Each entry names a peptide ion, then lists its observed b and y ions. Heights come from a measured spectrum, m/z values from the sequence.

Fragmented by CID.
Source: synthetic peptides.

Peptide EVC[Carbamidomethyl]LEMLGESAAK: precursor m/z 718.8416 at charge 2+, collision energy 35
<pre>
218.1499 | 5 "y2",
229.1183 | 4 "b2",
281.6452 | 2 "y6++",
289.1870 | 14 "y3",
338.1872 | 4 "y7++",
376.2191 | 24 "y4",
389.1489 | 20 "b3",
468.2288 | 8 "y9++",
502.2330 | 16 "b4",
505.2617 | 20 "y5",
562.2831 | 100 "y6",
604.7861 | 85 "y11++",
631.2756 | 15 "b5",
654.3203 | 46 "y12++",
675.3672 | 69 "y7",
762.3161 | 13 "b6",
806.4077 | 54 "y8",
875.4001 | 36 "b7",
932.4216 | 8 "b8",
935.4503 | 45 "y9",
1048.5343 | 20 "y10",
1061.4642 | 14 "b9",
1148.4962 | 7 "b10",
1208.5649 | 22 "y11",
1219.5333 | 3 "b11",
1290.5704 | 19 "b12",
1307.6334 | 3 "y12"
</pre>

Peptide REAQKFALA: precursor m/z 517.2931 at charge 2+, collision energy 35
<pre>
203.1390 | 14 "y2",
243.1270 | 1 "b4++",
274.1761 | 3 "y3",
275.1734 | 1 "y5++",
286.1510 | 10 "b2",
307.1745 | 3 "b5++",
339.2027 | 1 "y6++",
357.1881 | 17 "b3",
380.7086 | 20 "b6++",
416.2272 | 62 "b7++",
421.2445 | 6 "y4",
439.2425 | 1 "y8++",
472.7693 | 100 "b8++",
485.2467 | 93 "b4",
549.3395 | 5 "y5",
613.3416 | 58 "b5",
677.3981 | 1 "y6",
748.4352 | 2 "y7",
760.4100 | 31 "b6",
831.4471 | 27 "b7",
877.4778 | 2 "y8",
944.5312 | 1 "b8"
</pre>

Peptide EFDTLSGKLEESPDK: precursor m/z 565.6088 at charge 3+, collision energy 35
<pre>
262.1397 | 1 "y2",
277.1183 | 1 "b2",
288.1372 | 1 "y5++",
352.6585 | 5 "y6++",
359.1925 | 4 "y3",
392.1452 | 1 "b3",
409.2005 | 12 "y7++",
446.2245 | 10 "y4",
493.1929 | 1 "b4",
496.2584 | 1 "b9++",
501.7588 | 33 "y9++",
545.2748 | 100 "y10++",
575.2672 | 19 "y5",
601.8168 | 49 "y11++",
606.2770 | 1 "b5",
652.3406 | 18 "y12++",
668.8170 | 1 "b12++",
693.3090 | 1 "b6",
704.3098 | 14 "y6",
709.8541 | 17 "y13++",
717.3434 | 1 "b13++",
750.3304 | 1 "b7",
774.8569 | 1 "b14++",
817.3938 | 3 "y7",
878.4254 | 1 "b8",
945.4888 | 1 "y8",
1002.5102 | 1 "y9"
</pre>

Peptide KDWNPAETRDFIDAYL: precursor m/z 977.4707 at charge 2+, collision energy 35
<pre>
295.1652 | 1 "y2",
366.2024 | 1 "y3",
430.2085 | 3 "b3",
481.2293 | 2 "y4",
506.7585 | 3 "y8++",
544.2514 | 5 "b4",
557.2824 | 8 "y9++",
607.2834 | 4 "b10++",
641.3042 | 3 "b5",
657.3223 | 3 "y11++",
712.3413 | 6 "b6",
737.3597 | 6 "b12++",
741.3818 | 9 "y6",
794.8732 | 36 "b13++",
830.3917 | 26 "b14++",
841.3839 | 14 "b7",
856.4087 | 5 "y7",
911.9234 | 100 "b15++",
913.4232 | 68 "y15++",
942.4316 | 19 "b8",
1012.5098 | 1 "y8",
1098.5327 | 1 "b9",
1113.5575 | 7 "y9",
1213.5596 | 7 "b10",
1242.6001 | 4 "y10",
1313.6372 | 1 "y11",
1360.6281 | 1 "b11",
1410.6899 | 12 "y12",
1473.7122 | 2 "b12",
1524.7329 | 5 "y13",
1588.7390 | 1 "b13",
1659.7761 | 1 "b14",
1710.8123 | 3 "y14",
1822.8395 | 1 "b15",
1825.8391 | 2 "y15"
</pre>

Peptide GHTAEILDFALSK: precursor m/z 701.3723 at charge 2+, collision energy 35
<pre>
195.0876 | 1 "b2",
234.1448 | 26 "y2",
296.1353 | 24 "b3",
305.1532 | 3 "b6++",
340.6843 | 1 "y6++",
347.2289 | 11 "y3",
367.1725 | 6 "b4",
397.2263 | 1 "y7++",
418.2660 | 8 "y4",
419.2087 | 4 "b8++",
453.7684 | 1 "y8++",
492.7429 | 1 "b9++",
496.2150 | 25 "b5",
518.2897 | 2 "y9++",
528.2615 | 1 "b10++",
565.3344 | 43 "y5",
584.8035 | 2 "b11++",
609.2991 | 31 "b6",
628.3195 | 2 "b12++",
672.8615 | 5 "y12++",
680.3614 | 46 "y6",
722.3832 | 22 "b7",
793.4454 | 48 "y7",
837.4101 | 30 "b8",
906.5295 | 40 "y8",
984.4785 | 9 "b9",
1035.5721 | 38 "y9",
1055.5156 | 17 "b10",
1106.6093 | 100 "y10",
1168.5997 | 13 "b11",
1207.6569 | 87 "y11",
1255.6317 | 7 "b12"
</pre>

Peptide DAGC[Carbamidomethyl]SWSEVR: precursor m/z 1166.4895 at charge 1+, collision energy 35
<pre>
403.2299 | 1 "y3",
404.1234 | 1 "b4",
490.2620 | 1 "y4",
491.1555 | 1 "b5",
676.3413 | 2 "y5",
677.2348 | 1 "b6",
763.3734 | 2 "y6",
764.2668 | 1 "b7",
893.3094 | 1 "b8",
923.4040 | 1 "y7",
980.4254 | 4 "y8",
992.3778 | 1 "b9",
1051.4625 | 100 "y9"
</pre>

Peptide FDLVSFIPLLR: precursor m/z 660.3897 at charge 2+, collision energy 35
<pre>
263.1026 | 8 "b2",
288.2030 | 3 "y2",
306.2156 | 3 "y5++",
376.1867 | 27 "b3",
401.2871 | 4 "y3",
423.2658 | 2 "y7++",
472.8000 | 3 "y8++",
475.2551 | 36 "b4",
498.3398 | 80 "y4",
529.3420 | 18 "y9++",
562.2871 | 12 "b5",
611.4239 | 33 "y5",
709.3555 | 10 "b6",
758.4923 | 33 "y6",
822.4396 | 35 "b7",
845.5244 | 100 "y7",
919.4924 | 2 "b8",
944.5928 | 21 "y8",
1032.5764 | 3 "b9",
1057.6769 | 4 "y9",
1145.6605 | 5 "b10",
1172.7037 | 2 "y10"
</pre>

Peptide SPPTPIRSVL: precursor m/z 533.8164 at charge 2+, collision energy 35
<pre>
185.0921 | 13 "b2",
231.1703 | 1 "y2",
282.1448 | 3 "b3",
294.1974 | 1 "y5++",
318.2024 | 1 "y3",
342.7238 | 4 "y6++",
375.2189 | 2 "b7++",
383.1925 | 17 "b4",
393.2476 | 1 "y7++",
418.7349 | 2 "b8++",
441.7740 | 47 "y8++",
468.2691 | 100 "b9++",
474.3035 | 4 "y4",
480.2453 | 1 "b5",
490.3004 | 30 "y9++",
587.3875 | 1 "y5",
593.3293 | 2 "b6",
684.4403 | 45 "y6",
749.4304 | 2 "b7",
785.4880 | 9 "y7",
836.4625 | 1 "b8",
882.5407 | 71 "y8",
935.5309 | 5 "b9",
979.5935 | 1 "y9"
</pre>

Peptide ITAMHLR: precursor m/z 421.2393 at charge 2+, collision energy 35
<pre>
175.1190 | 13 "y1",
215.1390 | 33 "b2",
277.6414 | 10 "b5++",
278.6548 | 9 "y4++",
286.1761 | 62 "b3",
288.2030 | 13 "y2",
314.1734 | 35 "y5++",
334.1834 | 7 "b6++",
364.6972 | 74 "y6++",
425.2619 | 4 "y3",
554.2755 | 15 "b5",
556.3024 | 23 "y4",
627.3395 | 100 "y5",
667.3596 | 7 "b6",
728.3872 | 18 "y6"
</pre>

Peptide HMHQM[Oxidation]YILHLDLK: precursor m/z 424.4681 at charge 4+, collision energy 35
<pre>
130.6021 | 1 "y2++",
136.0600 | 1 "b3+++",
147.1128 | 2 "y1",
203.5864 | 1 "b3++",
209.1271 | 1 "y5+++",
260.1969 | 19 "y2",
267.6157 | 2 "b4++",
269.1067 | 1 "b2",
282.1125 | 1 "b6+++",
313.1870 | 1 "y5++",
338.8709 | 1 "y8+++",
341.1334 | 2 "b5++",
357.5019 | 1 "b8+++",
369.7291 | 1 "y6++",
375.2238 | 2 "y3",
387.8827 | 5 "y9+++",
403.1882 | 7 "b9+++",
406.1656 | 14 "b3",
430.5689 | 1 "y10+++",
440.8828 | 2 "b10+++",
476.2552 | 1 "y11+++",
479.2071 | 100 "b7++",
479.2252 | 100 "b11+++",
488.3079 | 3 "y4",
507.8028 | 3 "y8++",
516.9199 | 2 "b12+++",
519.9354 | 1 "y12+++",
534.2242 | 2 "b4",
581.3204 | 1 "y9++",
604.2786 | 2 "b9++",
625.3668 | 1 "y5",
645.3497 | 1 "y10++",
660.8206 | 1 "b10++",
681.2596 | 1 "b5",
718.3341 | 1 "b11++",
738.4509 | 1 "y6",
957.4070 | 1 "b7",
1014.5983 | 1 "y8",
1070.4910 | 1 "b8"
</pre>

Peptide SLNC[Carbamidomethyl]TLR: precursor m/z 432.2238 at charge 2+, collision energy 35
<pre>
175.1190 | 4 "y1",
201.1234 | 22 "b2",
275.1443 | 2 "y4++",
288.2030 | 3 "y2",
315.1663 | 3 "b3",
332.1658 | 36 "y5++",
388.7078 | 4 "y6++",
389.2507 | 10 "y3",
475.1969 | 3 "b4",
549.2814 | 16 "y4",
576.2446 | 1 "b5",
663.3243 | 100 "y5",
689.3287 | 2 "b6",
776.4083 | 1 "y6"
</pre>

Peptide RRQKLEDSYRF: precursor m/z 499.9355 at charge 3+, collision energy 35
<pre>
157.1084 | 2 "b2++",
161.5973 | 1 "y2++",
166.0863 | 17 "y1",
221.1377 | 4 "b3++",
243.1290 | 2 "y3++",
285.1852 | 6 "b4++",
313.2095 | 16 "b2",
322.1874 | 3 "y2",
341.7272 | 4 "b5++",
406.2485 | 21 "b6++",
408.6798 | 6 "y6++",
441.2681 | 8 "b3",
463.7620 | 100 "b7++",
465.2218 | 5 "y7++",
485.2507 | 19 "y3",
507.2780 | 3 "b8++",
529.2693 | 4 "y8++",
569.3630 | 1 "b4",
572.2827 | 65 "y4",
588.8096 | 13 "b9++",
593.2986 | 8 "y9++",
666.8602 | 8 "b10++",
671.3491 | 3 "y10++",
682.4471 | 1 "b5",
687.3097 | 33 "y5",
811.4897 | 1 "b6",
816.3522 | 21 "y6",
926.5167 | 1 "b7",
929.4363 | 4 "y7",
1057.5312 | 2 "y8",
1185.5898 | 1 "y9"
</pre>